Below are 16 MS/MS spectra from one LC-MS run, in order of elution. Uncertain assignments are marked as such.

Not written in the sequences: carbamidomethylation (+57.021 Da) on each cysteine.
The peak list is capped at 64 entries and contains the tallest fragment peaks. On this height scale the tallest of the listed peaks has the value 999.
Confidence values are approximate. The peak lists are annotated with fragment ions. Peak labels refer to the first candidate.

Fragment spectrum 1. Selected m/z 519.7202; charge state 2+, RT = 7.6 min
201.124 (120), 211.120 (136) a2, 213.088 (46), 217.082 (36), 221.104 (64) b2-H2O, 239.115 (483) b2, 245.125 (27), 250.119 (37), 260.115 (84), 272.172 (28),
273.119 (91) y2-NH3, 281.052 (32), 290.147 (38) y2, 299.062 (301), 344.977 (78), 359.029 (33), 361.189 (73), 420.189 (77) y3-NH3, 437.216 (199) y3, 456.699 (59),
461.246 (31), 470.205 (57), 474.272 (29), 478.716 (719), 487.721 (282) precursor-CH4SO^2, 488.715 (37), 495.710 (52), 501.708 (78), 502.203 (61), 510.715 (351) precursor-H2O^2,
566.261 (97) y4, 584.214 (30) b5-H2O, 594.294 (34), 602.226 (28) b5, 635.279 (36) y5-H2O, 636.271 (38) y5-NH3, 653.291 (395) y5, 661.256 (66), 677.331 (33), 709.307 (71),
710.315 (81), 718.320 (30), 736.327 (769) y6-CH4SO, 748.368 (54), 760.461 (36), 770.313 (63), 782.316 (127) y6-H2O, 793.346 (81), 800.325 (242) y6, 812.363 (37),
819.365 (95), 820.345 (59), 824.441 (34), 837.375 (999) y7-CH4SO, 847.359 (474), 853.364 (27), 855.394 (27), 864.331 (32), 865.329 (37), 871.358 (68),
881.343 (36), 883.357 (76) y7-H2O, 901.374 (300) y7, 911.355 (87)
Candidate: HTM(ox)SEFDR
Estimated confidence: 99%

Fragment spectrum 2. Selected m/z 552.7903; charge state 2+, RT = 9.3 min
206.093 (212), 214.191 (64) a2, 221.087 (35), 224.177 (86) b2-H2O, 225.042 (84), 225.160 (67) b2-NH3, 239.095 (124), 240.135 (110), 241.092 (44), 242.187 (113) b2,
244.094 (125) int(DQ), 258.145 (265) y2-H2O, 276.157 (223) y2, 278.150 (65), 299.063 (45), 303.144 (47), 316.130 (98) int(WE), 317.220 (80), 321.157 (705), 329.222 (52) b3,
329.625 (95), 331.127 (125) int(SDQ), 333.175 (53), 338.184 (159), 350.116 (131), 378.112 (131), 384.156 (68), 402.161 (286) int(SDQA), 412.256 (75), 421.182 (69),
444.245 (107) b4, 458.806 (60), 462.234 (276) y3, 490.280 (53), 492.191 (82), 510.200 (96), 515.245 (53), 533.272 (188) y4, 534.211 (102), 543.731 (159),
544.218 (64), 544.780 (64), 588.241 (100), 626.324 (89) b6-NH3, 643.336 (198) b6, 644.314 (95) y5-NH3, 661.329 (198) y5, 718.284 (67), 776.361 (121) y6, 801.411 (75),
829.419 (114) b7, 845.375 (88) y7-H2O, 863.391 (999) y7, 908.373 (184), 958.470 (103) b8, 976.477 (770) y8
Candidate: KLSDQAWEK
Estimated confidence: 99%

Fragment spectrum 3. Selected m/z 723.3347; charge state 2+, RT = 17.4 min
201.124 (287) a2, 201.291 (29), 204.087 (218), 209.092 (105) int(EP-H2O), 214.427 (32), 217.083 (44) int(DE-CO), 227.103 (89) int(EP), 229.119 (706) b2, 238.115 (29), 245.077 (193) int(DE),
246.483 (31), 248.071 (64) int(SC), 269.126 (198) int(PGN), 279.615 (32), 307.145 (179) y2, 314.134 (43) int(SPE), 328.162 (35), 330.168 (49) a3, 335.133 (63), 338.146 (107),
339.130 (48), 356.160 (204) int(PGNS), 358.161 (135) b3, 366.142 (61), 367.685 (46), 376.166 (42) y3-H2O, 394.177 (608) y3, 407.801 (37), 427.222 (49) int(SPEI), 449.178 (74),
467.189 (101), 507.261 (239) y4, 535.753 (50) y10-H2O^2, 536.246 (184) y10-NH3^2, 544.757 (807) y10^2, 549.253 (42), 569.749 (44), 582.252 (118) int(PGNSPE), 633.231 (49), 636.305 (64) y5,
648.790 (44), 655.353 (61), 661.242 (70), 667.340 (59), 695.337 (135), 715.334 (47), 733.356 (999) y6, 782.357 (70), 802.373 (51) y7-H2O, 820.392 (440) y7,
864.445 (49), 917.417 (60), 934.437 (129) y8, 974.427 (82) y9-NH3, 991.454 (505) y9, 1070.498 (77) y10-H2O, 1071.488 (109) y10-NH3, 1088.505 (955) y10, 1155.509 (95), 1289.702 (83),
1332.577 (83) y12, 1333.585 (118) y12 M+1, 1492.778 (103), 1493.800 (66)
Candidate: IDEPGNSPEISCK
Estimated confidence: 99%

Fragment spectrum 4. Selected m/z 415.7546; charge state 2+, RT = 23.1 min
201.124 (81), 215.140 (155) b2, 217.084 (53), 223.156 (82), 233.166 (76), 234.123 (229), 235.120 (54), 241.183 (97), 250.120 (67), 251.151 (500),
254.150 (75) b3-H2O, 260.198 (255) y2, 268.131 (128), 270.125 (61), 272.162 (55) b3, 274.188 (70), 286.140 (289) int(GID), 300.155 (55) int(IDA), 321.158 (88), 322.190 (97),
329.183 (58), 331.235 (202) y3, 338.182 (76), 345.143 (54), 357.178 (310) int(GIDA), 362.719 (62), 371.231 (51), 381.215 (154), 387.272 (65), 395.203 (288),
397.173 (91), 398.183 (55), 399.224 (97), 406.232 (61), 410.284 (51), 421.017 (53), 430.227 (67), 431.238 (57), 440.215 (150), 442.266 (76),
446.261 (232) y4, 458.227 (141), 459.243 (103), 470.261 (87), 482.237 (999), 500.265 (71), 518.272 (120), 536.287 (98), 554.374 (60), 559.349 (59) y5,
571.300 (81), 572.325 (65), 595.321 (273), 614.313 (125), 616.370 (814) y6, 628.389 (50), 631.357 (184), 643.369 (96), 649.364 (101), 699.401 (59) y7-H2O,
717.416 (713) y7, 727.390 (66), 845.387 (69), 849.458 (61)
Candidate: LTGIDALK
Estimated confidence: 99%

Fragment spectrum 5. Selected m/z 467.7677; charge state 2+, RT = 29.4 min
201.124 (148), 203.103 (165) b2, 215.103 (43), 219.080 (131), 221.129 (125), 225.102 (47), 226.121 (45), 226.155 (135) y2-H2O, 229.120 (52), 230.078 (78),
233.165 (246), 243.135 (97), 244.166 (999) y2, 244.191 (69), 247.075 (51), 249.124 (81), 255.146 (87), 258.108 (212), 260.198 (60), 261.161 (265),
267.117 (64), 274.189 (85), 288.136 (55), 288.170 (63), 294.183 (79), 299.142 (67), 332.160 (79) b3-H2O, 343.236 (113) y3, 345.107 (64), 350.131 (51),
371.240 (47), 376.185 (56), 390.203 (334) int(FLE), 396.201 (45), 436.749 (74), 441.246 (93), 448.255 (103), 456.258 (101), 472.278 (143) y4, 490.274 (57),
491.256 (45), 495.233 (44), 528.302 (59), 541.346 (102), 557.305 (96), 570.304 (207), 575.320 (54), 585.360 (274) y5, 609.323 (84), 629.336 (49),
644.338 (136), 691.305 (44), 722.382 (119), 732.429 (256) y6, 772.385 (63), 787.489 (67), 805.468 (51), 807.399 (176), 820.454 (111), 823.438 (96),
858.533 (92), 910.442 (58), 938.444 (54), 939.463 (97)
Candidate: TTFLEVPK
Estimated confidence: 99%

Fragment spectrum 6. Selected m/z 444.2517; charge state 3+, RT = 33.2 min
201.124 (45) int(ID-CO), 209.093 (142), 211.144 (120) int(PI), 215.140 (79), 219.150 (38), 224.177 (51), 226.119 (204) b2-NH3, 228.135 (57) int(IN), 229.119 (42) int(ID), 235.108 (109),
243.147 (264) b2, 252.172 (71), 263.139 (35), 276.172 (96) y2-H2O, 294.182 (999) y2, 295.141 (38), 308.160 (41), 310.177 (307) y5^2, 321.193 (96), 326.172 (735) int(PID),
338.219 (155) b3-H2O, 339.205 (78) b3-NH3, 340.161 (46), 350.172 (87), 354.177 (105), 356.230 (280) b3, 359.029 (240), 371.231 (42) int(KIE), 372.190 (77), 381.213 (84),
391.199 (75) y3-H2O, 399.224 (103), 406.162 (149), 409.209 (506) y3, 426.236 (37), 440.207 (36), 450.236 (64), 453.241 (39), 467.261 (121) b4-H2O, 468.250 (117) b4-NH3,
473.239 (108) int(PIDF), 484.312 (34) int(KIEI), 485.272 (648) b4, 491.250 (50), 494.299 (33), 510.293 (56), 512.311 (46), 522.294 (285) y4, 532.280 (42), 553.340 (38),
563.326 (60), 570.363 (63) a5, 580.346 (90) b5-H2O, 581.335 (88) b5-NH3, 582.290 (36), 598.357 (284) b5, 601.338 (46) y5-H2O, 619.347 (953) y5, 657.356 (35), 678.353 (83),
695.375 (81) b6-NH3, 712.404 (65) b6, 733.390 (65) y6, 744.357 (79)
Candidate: NKIEINPIDFK
Estimated confidence: 99%

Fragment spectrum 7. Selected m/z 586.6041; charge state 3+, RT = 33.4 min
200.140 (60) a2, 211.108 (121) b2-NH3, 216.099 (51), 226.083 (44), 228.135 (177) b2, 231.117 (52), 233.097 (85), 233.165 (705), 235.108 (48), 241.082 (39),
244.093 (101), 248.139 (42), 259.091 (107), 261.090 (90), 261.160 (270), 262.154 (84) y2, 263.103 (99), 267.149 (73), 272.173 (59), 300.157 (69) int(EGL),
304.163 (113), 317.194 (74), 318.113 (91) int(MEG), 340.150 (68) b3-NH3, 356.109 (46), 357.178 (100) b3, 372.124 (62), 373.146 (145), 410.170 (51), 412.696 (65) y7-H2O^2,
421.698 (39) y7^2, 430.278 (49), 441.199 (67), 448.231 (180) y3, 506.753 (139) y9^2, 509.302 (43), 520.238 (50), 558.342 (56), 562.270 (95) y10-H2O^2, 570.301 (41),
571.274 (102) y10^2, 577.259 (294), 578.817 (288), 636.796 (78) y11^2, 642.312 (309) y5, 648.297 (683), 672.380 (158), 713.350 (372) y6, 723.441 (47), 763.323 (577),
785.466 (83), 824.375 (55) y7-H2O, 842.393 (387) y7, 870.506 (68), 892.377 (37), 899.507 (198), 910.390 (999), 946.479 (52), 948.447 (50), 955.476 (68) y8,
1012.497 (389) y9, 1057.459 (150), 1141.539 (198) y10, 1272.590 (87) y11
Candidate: LNEEMEGLEAGHWSR
Estimated confidence: 99%
Probably mixed in: LFFDAGSEER, charge 2, m/z 585.78; its peaks: b2 261.160, y2 304.163, y4 520.238, y5 577.259, y6 648.297, y7 763.323, y8 910.390, y9 1057.459

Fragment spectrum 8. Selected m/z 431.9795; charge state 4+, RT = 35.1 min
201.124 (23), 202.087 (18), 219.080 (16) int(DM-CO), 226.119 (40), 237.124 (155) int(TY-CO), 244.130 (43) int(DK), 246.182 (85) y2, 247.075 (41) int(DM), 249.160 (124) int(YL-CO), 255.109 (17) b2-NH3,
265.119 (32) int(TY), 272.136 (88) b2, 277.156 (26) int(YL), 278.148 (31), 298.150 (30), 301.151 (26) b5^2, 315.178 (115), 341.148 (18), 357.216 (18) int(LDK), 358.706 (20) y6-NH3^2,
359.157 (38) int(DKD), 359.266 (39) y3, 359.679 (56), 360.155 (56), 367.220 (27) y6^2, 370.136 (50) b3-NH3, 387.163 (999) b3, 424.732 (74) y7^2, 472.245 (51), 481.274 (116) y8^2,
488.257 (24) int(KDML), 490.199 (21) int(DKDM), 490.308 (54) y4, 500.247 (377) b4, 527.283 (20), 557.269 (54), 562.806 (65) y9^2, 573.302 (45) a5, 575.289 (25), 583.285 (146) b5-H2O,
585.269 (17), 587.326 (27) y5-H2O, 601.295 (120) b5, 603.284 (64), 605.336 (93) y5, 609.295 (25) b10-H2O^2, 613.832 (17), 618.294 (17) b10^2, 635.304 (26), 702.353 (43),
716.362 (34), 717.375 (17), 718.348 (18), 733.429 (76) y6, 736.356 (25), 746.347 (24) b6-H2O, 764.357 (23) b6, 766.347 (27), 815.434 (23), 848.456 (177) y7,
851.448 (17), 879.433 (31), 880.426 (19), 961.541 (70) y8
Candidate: RDDLTYLDKDMLVK
Estimated confidence: 99%

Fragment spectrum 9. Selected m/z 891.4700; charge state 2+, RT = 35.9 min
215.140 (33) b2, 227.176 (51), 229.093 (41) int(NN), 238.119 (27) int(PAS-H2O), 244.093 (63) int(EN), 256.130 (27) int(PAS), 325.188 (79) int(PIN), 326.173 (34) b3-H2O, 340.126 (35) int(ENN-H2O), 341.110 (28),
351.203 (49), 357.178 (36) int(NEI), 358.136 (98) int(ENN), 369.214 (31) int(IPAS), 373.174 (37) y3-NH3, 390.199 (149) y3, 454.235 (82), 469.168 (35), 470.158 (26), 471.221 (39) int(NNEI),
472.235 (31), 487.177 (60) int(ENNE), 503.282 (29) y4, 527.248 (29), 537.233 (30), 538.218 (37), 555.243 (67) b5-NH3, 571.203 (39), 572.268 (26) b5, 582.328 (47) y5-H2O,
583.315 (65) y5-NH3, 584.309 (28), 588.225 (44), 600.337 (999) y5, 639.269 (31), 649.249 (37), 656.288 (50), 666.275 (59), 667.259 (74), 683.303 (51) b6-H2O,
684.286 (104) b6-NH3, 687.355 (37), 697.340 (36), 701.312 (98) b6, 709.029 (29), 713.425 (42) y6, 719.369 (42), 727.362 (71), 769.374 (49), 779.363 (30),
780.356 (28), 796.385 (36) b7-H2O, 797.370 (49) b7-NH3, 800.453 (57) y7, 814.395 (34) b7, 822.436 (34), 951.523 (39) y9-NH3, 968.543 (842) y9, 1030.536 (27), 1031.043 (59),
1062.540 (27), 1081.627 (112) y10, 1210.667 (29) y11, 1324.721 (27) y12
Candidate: LTENNEIPASIPINEK
Estimated confidence: 99%

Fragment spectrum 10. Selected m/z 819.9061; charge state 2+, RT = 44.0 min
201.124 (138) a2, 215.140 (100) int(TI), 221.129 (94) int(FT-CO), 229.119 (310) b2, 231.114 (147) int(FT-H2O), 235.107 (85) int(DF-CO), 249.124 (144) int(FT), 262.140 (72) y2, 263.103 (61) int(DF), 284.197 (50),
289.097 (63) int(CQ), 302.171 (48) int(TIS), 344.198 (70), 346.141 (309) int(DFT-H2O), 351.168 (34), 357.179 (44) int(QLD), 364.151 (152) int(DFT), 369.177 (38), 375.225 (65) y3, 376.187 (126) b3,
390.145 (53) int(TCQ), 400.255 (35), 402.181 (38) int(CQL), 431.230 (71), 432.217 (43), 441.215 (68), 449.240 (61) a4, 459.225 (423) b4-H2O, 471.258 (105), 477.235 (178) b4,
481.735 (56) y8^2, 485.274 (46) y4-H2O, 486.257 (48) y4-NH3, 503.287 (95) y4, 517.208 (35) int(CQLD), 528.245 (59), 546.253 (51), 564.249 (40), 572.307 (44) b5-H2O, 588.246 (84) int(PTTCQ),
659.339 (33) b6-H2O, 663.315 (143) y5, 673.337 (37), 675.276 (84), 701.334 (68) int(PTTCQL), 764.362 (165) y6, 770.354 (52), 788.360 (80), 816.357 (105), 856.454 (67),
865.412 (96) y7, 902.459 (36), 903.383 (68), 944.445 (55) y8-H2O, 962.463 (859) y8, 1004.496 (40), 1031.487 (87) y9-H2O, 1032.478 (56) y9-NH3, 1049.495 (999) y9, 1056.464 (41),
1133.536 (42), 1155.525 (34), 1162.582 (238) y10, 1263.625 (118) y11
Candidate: IDFTISPTTCQLDK
Estimated confidence: 99%

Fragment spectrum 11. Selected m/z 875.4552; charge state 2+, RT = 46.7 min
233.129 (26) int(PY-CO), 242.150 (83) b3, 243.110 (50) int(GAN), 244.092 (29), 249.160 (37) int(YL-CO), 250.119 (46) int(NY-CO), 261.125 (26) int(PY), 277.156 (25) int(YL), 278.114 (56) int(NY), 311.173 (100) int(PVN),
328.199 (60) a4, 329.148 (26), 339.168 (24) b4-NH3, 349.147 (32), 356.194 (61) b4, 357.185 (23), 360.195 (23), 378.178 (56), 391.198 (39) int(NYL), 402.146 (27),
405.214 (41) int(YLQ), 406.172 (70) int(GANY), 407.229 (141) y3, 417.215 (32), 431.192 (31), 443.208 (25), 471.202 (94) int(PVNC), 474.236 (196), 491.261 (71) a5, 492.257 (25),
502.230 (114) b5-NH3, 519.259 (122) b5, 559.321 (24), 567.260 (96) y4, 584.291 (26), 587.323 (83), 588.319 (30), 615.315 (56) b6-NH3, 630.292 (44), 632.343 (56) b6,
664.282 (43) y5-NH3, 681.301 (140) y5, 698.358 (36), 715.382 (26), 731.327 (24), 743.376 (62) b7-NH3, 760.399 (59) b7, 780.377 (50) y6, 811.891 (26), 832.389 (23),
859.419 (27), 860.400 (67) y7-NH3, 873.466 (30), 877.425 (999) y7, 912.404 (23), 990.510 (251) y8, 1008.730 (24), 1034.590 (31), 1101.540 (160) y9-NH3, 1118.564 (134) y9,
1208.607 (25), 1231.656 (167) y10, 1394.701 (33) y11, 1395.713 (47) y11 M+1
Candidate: LGANYLQIPVNCPYK
Estimated confidence: 99%

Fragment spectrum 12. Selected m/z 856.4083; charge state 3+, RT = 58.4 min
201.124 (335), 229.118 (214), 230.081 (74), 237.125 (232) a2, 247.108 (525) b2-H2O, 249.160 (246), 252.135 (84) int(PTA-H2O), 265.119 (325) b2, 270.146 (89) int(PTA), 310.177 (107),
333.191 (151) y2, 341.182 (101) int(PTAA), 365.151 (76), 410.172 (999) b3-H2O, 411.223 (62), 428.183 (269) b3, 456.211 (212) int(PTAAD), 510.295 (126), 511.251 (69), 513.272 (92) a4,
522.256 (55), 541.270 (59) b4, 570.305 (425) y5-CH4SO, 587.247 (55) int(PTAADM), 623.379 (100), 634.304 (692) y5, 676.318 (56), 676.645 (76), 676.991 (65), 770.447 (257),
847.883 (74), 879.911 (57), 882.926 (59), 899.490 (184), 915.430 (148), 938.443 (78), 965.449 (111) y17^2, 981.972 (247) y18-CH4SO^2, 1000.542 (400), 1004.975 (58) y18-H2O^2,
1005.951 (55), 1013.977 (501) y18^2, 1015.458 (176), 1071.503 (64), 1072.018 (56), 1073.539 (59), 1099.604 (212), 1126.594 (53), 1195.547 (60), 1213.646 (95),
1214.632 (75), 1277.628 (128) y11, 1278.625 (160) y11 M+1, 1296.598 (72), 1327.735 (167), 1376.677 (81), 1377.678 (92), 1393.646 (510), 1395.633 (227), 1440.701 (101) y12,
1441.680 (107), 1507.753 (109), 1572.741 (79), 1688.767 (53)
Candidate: YTYIPTAADMYSTALRDPGM(ox)WK
Estimated confidence: 85%
Lower-ranked matches: another sequence or form [15%]

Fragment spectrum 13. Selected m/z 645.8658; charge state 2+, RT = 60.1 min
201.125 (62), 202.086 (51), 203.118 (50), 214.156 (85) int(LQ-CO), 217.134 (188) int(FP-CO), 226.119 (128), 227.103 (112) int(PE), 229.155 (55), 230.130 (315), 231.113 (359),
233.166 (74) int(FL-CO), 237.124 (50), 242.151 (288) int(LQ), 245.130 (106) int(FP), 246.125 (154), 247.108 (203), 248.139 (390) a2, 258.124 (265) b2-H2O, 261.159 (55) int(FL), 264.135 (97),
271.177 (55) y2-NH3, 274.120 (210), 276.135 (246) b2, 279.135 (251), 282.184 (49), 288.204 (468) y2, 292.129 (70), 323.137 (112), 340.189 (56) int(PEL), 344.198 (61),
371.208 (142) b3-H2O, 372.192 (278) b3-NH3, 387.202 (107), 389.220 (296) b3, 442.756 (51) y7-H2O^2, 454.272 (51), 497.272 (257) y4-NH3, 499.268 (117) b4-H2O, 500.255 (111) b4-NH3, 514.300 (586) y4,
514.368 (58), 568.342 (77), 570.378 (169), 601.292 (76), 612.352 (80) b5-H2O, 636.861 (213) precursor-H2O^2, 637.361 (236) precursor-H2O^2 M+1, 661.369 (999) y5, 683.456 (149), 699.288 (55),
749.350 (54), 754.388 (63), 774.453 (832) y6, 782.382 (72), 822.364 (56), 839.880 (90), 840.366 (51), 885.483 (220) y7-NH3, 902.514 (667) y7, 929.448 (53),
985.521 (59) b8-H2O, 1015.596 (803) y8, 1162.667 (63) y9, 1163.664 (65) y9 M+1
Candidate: QFLQIFPELR
Estimated confidence: 99%

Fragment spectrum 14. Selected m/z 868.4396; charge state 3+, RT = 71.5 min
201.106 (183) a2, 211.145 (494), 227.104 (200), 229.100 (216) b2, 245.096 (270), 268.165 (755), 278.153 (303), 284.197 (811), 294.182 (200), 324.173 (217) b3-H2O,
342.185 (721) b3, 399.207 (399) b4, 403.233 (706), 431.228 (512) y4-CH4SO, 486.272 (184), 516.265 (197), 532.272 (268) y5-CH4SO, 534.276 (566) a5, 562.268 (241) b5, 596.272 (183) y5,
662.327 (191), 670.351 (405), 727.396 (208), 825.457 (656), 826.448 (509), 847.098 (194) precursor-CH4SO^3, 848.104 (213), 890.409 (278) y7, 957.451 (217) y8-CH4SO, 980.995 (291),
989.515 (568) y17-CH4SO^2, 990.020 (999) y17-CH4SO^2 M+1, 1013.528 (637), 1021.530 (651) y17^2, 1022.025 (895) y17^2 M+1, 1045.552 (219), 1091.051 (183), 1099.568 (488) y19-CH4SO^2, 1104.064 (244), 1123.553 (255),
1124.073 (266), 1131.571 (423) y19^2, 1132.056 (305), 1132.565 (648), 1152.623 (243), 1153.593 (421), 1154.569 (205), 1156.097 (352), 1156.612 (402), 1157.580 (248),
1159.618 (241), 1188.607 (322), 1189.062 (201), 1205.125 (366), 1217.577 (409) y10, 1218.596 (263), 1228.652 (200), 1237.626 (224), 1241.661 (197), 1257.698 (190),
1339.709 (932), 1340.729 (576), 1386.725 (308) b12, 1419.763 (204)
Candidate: MPLGYPFDRPIVPVMFFTSNM(ox)K
Estimated confidence: 85%
Lower-ranked matches: another sequence or form [15%]

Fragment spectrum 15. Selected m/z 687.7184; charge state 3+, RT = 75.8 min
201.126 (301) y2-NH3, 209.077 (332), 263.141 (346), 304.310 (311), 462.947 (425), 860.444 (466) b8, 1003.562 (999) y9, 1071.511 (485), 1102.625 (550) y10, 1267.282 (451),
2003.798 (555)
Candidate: GAYDIVQLVVPLNALNYAK
Estimated confidence: 60%
Lower-ranked matches: another sequence or form [40%]

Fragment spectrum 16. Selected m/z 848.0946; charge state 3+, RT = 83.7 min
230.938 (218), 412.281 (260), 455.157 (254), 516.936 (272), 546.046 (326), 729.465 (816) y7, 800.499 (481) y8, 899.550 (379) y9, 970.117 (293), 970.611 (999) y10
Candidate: YCTFNDDIQGTASVAVAGLLASLR
Estimated confidence: 60%
Lower-ranked matches: another sequence or form [40%]

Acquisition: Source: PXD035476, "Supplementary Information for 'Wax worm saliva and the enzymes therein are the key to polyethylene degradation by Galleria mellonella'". The sample is from Galleria mellonella. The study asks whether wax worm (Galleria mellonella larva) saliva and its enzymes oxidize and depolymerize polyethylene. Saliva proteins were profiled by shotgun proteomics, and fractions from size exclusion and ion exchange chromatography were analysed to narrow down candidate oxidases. Recorded for this sample: material: saliva; time: larva; medium: beeswax. The protein sample was treated with trypsin for digestion. For these measurements the instrument was Q Exactive HF.